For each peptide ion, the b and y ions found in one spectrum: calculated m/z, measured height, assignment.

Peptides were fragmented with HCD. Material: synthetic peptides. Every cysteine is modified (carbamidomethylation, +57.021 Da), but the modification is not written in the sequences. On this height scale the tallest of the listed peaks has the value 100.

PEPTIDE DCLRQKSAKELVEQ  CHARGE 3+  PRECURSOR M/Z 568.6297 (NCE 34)
> 147.076 100 y1,
> 276.065 13 b2,
> 276.119 8 y2,
> 375.187 1 y3,
> 389.149 2 b3,
> 401.205 2 b6^2,
> 444.721 5 b7^2,
> 480.240 2 b8^2,
> 516.290 1 y9^2,
> 544.287 13 b9^2,
> 545.250 9 b4,
> 608.809 19 b10^2,
> 617.314 1 y5,
> 665.351 36 b11^2,
> 673.309 11 b5,
> 714.885 60 b12^2,
> 779.406 36 b13^2,
> 801.404 11 b6,
> 816.446 3 y7,
> 888.436 3 b7,
> 903.478 3 y8,
> 959.473 6 b8,
> 1087.568 4 b9,
> 1216.610 1 b10

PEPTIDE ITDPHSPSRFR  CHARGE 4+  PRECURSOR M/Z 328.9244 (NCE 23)
> 175.119 1 y1,
> 189.112 1 y4^3,
> 215.139 1 b2,
> 282.642 1 b5^2,
> 296.160 11 y7^3,
> 322.187 1 y2,
> 328.510 100 y8^3,
> 330.166 3 b3,
> 331.170 1 b9^3,
> 331.690 3 y5^2,
> 366.853 4 y9^3,
> 375.206 23 y6^2,
> 380.193 1 b10^3,
> 400.535 16 y10^3,
> 443.736 27 y7^2,
> 492.262 43 y8^2,
> 549.776 2 y9^2,
> 662.373 2 y5,
> 749.405 1 y6

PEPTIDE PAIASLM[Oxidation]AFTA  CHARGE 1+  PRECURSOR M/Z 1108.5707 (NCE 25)
> 169.097 5 b2,
> 282.181 11 b3,
> 353.218 27 b4,
> 440.250 22 b5,
> 553.334 38 b6,
> 556.244 12 y5,
> 669.328 8 y6,
> 700.370 59 b7,
> 756.360 8 y7,
> 771.407 95 b8,
> 827.397 8 y8,
> 918.475 100 b9,
> 940.481 6 y9,
> 1019.523 67 b10

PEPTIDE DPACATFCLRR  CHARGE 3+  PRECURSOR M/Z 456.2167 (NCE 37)
> 175.119 65 y1,
> 213.087 34 b2,
> 284.124 15 b3,
> 302.671 5 y4^2,
> 331.220 2 y2,
> 376.205 15 y5^2,
> 426.729 44 y6^2,
> 444.304 4 y3,
> 462.248 43 y7^2,
> 542.263 88 y8^2,
> 577.781 100 y9^2,
> 604.335 7 y4,
> 626.308 5 y10^2,
> 751.403 4 y5,
> 852.451 5 y6,
> 923.488 4 y7

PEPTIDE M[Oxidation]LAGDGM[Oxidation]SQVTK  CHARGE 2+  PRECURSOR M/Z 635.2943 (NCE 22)
> 147.113 13 y1,
> 248.160 23 y2,
> 261.127 66 b2,
> 332.164 45 b3,
> 504.212 7 b5,
> 505.235 11 y10^2,
> 766.376 21 y7,
> 938.425 100 y9,
> 1009.462 75 y10

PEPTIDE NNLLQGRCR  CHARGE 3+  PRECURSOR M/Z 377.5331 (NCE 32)
> 175.119 34 y1,
> 229.093 8 b2,
> 274.640 19 y4^2,
> 335.150 8 y2,
> 338.669 77 y5^2,
> 342.177 3 b3,
> 395.211 100 y6^2,
> 451.753 39 y7^2,
> 455.261 2 b4,
> 491.251 3 y3,
> 508.775 20 y8^2,
> 548.272 3 y4,
> 676.331 3 y5

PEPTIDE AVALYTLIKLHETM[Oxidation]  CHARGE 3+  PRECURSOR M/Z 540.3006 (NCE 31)
> 166.053 17 y1,
> 171.113 71 b2,
> 242.150 19 b3,
> 267.101 26 y2,
> 267.105 26 y4^2,
> 355.234 1 b4,
> 396.144 4 y3,
> 444.236 2 y7^2,
> 500.778 7 y8^2,
> 518.297 1 b5,
> 533.202 16 y4,
> 551.302 21 y9^2,
> 632.834 55 y10^2,
> 646.286 12 y5,
> 689.376 25 y11^2,
> 724.895 100 y12^2,
> 774.381 27 y6,
> 887.466 29 y7,
> 1000.550 15 y8,
> 1101.597 16 y9,
> 1264.661 8 y10

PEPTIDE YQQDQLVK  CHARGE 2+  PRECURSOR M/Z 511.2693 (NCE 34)
> 147.113 75 y1,
> 246.181 63 y2,
> 292.129 74 b2,
> 359.265 29 y3,
> 420.188 3 b3,
> 429.738 7 y7^2,
> 487.324 29 y4,
> 535.215 9 b4,
> 602.351 50 y5,
> 663.273 8 b5,
> 730.409 100 y6,
> 776.357 7 b6,
> 858.468 18 y7

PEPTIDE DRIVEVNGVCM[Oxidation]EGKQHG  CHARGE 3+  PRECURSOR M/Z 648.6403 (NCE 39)
> 213.098 60 y2,
> 272.135 11 b2,
> 341.157 12 y3,
> 385.219 16 b3,
> 442.235 10 b8^2,
> 469.252 11 y4,
> 481.695 7 y8^2,
> 484.288 37 b4,
> 526.273 28 y5,
> 613.330 100 b5,
> 655.316 22 y6,
> 712.399 42 b6,
> 802.351 6 y7,
> 826.442 13 b7,
> 883.463 44 b8,
> 962.382 10 y8,
> 982.532 11 b9

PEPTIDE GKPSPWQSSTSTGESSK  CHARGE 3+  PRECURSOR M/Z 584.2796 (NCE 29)
> 147.113 8 y1,
> 161.092 6 y3^2,
> 186.124 90 b2,
> 234.145 6 y2,
> 283.176 4 b3,
> 304.648 3 y6^2,
> 321.177 18 y3,
> 327.174 14 b6^2,
> 348.164 3 y7^2,
> 370.208 13 b4,
> 391.203 15 b7^2,
> 398.688 5 y8^2,
> 434.719 8 b8^2,
> 442.204 1 y9^2,
> 450.219 7 y4,
> 467.261 9 b5,
> 478.235 4 b9^2,
> 485.720 1 y10^2,
> 507.241 49 y5,
> 528.759 3 b10^2,
> 549.749 3 y11^2,
> 572.275 21 b11^2,
> 608.289 56 y6,
> 651.310 2 b13^2,
> 653.341 25 b6,
> 691.315 37 y13^2,
> 695.321 100 y7,
> 734.831 5 y14^2,
> 759.347 1 b15^2,
> 781.399 17 b7,
> 783.358 34 y15^2,
> 796.368 77 y8,
> 802.863 1 b16^2,
> 868.431 12 b8,
> 883.400 45 y9,
> 955.463 9 b9,
> 970.432 86 y10,
> 1056.511 3 b10,
> 1098.491 11 y11,
> 1143.543 1 b11,
> 1284.570 2 y12,
> 1381.623 2 y13